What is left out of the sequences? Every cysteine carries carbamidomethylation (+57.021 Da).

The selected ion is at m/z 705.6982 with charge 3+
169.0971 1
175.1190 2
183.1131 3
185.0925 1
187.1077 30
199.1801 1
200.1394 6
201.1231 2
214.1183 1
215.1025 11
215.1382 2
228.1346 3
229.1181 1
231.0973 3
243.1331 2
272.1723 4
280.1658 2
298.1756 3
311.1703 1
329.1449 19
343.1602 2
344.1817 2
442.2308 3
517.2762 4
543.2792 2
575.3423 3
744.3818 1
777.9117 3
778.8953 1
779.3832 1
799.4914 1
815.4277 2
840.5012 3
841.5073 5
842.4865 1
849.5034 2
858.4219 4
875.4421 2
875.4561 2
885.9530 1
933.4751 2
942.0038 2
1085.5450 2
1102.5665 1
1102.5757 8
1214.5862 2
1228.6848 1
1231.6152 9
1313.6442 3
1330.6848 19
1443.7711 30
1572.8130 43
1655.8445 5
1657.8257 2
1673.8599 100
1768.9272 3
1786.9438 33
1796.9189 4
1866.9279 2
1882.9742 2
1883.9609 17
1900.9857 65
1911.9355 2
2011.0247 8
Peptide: DVNLTEIVENINGEFRPR
Certainty: 99%
Also possible: n/a
Modifications: none
Chemical formula: C91H147N27O31
Precursor error: -1.4 ppm
Explained intensity: 87%
Protein's organism: Sordaria macrospora
Measured neutral mass: 2114.073 Da
Stretches of unproven order: D1-V2, N10-I11, N12-E14, F15-R16
Annotated peaks: 175.12 -> y1 +R, 272.17 -> y2 +P, 575.34 -> y4 +FR, 875.44 -> y7 +NGE, 1102.58 -> y9 +NI, 1231.62 -> y10 +E, 1330.68 -> y11 +V, 1443.77 -> y12 +I, 1572.81 -> y13 +E, 1673.86 -> y14 +T, 1786.94 -> y15 +L, 1900.99 -> y16 +N, 215.10 -> b2 +DV, 329.14 -> b3 +N, 442.23 -> b4 +L, 543.28 -> b5 +T, 344.18 -> y5-NH3 2+, 744.38 -> y6-NH3, 858.42 -> y7-NH3, 1085.55 -> y9-NH3, 1214.59 -> y10-NH3, 777.91 -> y13-H2O 2+, 1655.84 -> y14-H2O, 1768.93 -> y15-H2O, 1882.97 -> y16-H2O, 1883.96 -> y16-NH3, 187.11 -> a2, 200.14 -> int NL-CO, 201.12 -> int VE-CO, 214.12 -> int VN, 215.14 -> int LT, 228.13 -> int NL, 229.12 -> int VE, 231.10 -> int TE, 243.13 -> int EI, 343.16 -> int VEN

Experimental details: Sample species: Sordaria macrospora. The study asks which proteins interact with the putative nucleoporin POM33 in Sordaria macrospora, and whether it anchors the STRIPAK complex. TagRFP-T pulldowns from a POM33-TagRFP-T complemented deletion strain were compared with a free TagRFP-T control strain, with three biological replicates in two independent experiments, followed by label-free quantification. The sample: material: mycelium; medium: biomalt maize medium (BMM), liquid; time: 3 days growth; extract: anti-TagRFP-T pulldown, in-gel tryptic digest. Proteins were proteolysed with trypsin. Note that the instrument was Q Exactive HF. Processing: isotope clusters collapsed and converted to charge 1; other peaks left as measured.